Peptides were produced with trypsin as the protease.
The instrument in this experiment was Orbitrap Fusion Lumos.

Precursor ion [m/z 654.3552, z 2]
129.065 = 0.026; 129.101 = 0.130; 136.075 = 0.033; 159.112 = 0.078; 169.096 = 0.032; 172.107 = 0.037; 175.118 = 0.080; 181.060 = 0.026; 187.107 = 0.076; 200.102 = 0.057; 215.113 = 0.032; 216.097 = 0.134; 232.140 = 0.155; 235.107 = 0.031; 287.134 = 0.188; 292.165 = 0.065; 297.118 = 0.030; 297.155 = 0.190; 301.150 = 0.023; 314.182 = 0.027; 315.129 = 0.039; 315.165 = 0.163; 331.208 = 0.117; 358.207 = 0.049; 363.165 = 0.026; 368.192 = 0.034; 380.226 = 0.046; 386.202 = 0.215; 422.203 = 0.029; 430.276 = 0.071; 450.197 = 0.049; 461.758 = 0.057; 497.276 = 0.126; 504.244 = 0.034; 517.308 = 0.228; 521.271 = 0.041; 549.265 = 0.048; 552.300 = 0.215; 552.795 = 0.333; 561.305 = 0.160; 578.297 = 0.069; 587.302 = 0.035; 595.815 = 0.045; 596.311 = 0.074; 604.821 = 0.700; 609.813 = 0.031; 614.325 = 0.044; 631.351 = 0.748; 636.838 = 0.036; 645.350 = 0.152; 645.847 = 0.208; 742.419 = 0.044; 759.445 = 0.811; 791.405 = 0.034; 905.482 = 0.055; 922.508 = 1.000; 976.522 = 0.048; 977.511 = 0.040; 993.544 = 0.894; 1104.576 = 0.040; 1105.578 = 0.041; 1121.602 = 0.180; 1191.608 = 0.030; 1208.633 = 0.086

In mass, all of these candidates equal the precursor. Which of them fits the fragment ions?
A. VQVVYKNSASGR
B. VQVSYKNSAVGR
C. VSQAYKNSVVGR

Candidate C, VSQAYKNSVVGR.

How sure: 99%
Peak assignments: {"922.508": "y8", "993.544": "y9", "759.445": "y7", "631.351": "y6", "604.821": "y11++", "552.795": "y10-NH3++", "517.308": "y5", "386.202": "b4", "552.300": "y10-H2O++", "645.847": "prec-NH3++", "297.155": "b3-H2O", "287.134": "int(SQA)", "1121.602": "y10", "315.165": "b3", "561.305": "y10++", "232.140": "y2", "645.350": "prec-H2O++", "216.097": "int(SQ)", "497.276": "y9++", "331.208": "y3", "1208.633": "y11", "175.118": "y1", "159.112": "a2", "187.107": "b2", "596.311": "y11-NH3++", "430.276": "y4", "292.165": "int(YK)", "200.102": "int(QA)", "461.758": "y8++", "905.482": "y8-NH3", "358.207": "a4", "450.197": "int(SQAY)", "976.522": "y9-NH3", "549.265": "b5", "380.226": "y7++", "595.815": "y11-H2O++", "742.419": "y7-NH3", "614.325": "y6-NH3", "521.271": "a5", "1105.578": "y10-NH3 isotope", "1104.576": "y10-NH3", "977.511": "b9", "172.107": "int(QA-CO)", "368.192": "b4-H2O", "791.405": "b7", "136.075": "imm(Y)", "215.113": "y2-NH3", "169.096": "b2-H2O", "235.107": "int(AY)", "1191.608": "y11-NH3", "314.182": "y3-NH3", "363.165": "int(QAY)", "301.150": "int(NSV)"}